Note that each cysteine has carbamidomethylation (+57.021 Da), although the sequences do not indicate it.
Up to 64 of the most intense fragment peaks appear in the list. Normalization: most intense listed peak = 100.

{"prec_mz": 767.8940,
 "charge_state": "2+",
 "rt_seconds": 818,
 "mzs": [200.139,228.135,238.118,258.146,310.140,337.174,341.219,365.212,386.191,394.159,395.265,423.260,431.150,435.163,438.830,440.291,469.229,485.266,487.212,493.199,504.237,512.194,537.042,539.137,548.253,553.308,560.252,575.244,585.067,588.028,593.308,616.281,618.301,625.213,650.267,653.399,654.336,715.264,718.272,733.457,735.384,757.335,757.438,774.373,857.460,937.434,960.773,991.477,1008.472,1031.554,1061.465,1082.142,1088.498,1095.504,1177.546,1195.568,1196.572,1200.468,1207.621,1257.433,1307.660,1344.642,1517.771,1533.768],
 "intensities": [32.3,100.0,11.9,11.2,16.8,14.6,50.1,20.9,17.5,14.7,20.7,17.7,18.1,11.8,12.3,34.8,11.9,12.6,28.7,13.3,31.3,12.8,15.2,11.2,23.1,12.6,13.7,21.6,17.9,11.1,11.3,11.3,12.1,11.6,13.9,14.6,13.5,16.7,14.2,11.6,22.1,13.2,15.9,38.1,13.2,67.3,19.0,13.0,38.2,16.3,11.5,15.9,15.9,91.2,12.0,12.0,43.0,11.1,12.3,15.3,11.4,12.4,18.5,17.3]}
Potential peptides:
* INIVSAYGNVNNEK (99%)
PTMs: none
Share of listed intensity explained: 48%
Backbone bonds with an ion: 7 of 13
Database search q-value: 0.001
Protein match: Flagellin B1 (flaB1, P61116)
Species: Halobacterium salinarum
Neutral mass: 1533.773 Da
Residues whose order the peaks leave open: I1-N2, G8-V10, N11-K14
Peak labels: 200.139 is a2 | 228.135 is b2 | 258.146 is y2-H2O | 341.219 is b3 | 423.260 is b4-NH3 | 440.291 is b4 | 469.229 is y8^2 | 487.212 is y4-NH3 | 504.237 is y4 | 548.253 is y10^2 | 654.336 is y12^2 | 757.335 is y7-NH3 | 774.373 is y7 | 937.434 is y8 | 1008.472 is y9 | 1031.554 is b10 | 1095.504 is y10 | 1177.546 is y11-NH3 | 1307.660 is y12

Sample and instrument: Organism: Halobacterium salinarum NRC-1. Recorded for this sample: strain: NRC-1; material: cell envelope extract; extract: cell envelope proteins, tryptic digest. The digest was prepared with trypsin. The instrument in this experiment was maXis.